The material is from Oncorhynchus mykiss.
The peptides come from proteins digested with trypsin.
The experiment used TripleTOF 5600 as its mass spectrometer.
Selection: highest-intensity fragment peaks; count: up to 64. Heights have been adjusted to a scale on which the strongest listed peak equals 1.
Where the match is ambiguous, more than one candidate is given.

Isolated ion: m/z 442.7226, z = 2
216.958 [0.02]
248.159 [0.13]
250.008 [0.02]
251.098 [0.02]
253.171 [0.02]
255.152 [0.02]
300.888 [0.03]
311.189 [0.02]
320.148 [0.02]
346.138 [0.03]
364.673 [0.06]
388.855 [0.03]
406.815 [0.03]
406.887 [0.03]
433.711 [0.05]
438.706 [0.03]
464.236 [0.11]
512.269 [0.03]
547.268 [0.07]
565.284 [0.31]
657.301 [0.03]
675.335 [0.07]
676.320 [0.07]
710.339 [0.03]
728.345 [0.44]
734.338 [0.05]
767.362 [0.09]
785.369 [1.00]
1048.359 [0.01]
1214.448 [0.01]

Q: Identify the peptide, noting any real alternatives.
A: VGYTSETK
Estimated probability: 0.99

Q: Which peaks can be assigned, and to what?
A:
m/z 785.369: y7
m/z 728.345: y6
m/z 565.284: y5
m/z 248.159: y2
m/z 464.236: y4
m/z 767.362: y7-H2O
m/z 547.268: y5-H2O
m/z 364.673: y6++
m/z 433.711: precursor-H2O++
m/z 710.339: y6-H2O

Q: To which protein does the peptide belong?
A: Complement factor H (LOC110524788, A0A8C7PFF8), residues 519 to 526 (not unique: other genes encoding it, 7).

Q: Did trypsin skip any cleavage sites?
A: None.